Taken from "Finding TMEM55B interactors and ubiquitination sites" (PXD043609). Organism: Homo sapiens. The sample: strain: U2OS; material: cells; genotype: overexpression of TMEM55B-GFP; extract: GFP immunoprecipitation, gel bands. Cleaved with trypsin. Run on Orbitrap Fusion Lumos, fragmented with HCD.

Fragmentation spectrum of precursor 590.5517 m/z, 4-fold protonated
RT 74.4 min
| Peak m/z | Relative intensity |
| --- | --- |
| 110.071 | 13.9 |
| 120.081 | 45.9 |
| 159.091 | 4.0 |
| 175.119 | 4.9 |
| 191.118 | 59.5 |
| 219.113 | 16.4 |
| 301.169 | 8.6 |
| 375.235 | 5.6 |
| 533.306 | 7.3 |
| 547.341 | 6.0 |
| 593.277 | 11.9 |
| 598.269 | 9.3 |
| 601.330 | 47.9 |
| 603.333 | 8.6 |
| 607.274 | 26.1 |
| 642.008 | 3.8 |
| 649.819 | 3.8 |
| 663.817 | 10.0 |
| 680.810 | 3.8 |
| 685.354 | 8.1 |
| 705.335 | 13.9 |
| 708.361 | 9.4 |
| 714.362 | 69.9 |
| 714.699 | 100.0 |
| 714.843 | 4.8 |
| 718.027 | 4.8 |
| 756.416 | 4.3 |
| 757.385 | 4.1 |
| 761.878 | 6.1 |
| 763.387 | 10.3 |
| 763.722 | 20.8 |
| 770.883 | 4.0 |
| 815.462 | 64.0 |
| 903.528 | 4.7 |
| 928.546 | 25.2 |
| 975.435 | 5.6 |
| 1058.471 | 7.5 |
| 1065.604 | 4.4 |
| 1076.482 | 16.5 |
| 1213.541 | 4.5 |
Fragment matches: 175.119: y1 | 375.235: y3 | 601.330: y5 | 301.169: y5^2 | 815.462: y7 | 928.546: y8 | 1065.604: y9 | 533.306: y9^2 | 603.333: y15^3 | 685.354: y17^3 | 714.362: y18^3 | 763.387: y19^3 | 219.113: b2 | 191.118: a2 | 110.071: Imm-H | 120.081: Imm-F | 159.091: Imm-W | 714.699: y18^3 13C | 763.722: y19^3 13C
Leading candidate: AFSMDDRIAWTHITIPESLR (confidence 99%)
Mods: none; Calculated monoisotopic mass: 2358.1791 Da; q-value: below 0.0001; Protein's organism: Homo sapiens